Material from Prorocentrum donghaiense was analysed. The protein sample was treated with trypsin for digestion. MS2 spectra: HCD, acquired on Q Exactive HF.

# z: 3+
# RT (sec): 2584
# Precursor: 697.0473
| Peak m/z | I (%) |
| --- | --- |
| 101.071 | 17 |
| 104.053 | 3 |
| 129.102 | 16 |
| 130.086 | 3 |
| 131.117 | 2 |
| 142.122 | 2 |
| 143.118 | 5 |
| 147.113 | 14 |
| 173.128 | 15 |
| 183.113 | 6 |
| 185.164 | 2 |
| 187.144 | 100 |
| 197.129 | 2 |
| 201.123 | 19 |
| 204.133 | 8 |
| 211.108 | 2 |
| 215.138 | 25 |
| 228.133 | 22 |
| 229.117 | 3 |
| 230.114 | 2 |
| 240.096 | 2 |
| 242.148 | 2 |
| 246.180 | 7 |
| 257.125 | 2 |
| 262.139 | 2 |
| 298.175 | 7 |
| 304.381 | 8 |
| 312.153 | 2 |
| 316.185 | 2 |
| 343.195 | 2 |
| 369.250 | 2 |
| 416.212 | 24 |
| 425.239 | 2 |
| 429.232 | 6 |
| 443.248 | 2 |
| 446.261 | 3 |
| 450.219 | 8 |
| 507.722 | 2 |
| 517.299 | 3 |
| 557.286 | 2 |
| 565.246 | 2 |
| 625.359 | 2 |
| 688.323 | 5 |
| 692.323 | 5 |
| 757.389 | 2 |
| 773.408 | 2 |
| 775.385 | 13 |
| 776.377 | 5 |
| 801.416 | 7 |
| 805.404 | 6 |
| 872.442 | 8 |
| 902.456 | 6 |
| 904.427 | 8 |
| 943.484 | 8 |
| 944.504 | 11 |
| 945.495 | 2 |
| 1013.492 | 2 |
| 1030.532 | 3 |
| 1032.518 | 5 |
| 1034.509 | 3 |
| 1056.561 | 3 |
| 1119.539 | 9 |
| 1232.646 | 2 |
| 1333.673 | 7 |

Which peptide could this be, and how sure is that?
TLTVIDITLSKEPLDTSDK
Chance of being right: 99%

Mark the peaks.
187.144,a2
215.138,b2
201.123,int. TV
129.102,y1-H2O
173.128,int. TV-CO
147.113,y1
775.385,y7
1119.539,y10
450.219,y4
904.427,y8
298.175,b3-H2O
1333.673,y12
429.232,int. TVID
183.113,int. TV-H2O
1032.518,y9
130.086,y1-NH3
229.117,int. ID
262.139,y2
316.185,b3
565.246,y5
1232.646,y11
443.248,int. IDIT
197.129,b2-H2O
625.359,b6-H2O

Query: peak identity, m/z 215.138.
m/z 215.138 is assigned as b2, that is, the first 2 residues (TL), charge 1+.

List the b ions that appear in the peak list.
b2 and b3.

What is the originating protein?
DNA/RNA-binding protein Alba-like domain-containing protein (PCOR1329_LOCUS47666, A0ABN9UDQ0, Prorocentrum cordatum), residues 104 to 122.

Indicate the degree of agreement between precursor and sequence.
m/z (calc) = 697.0473; error = -0.1 ppm.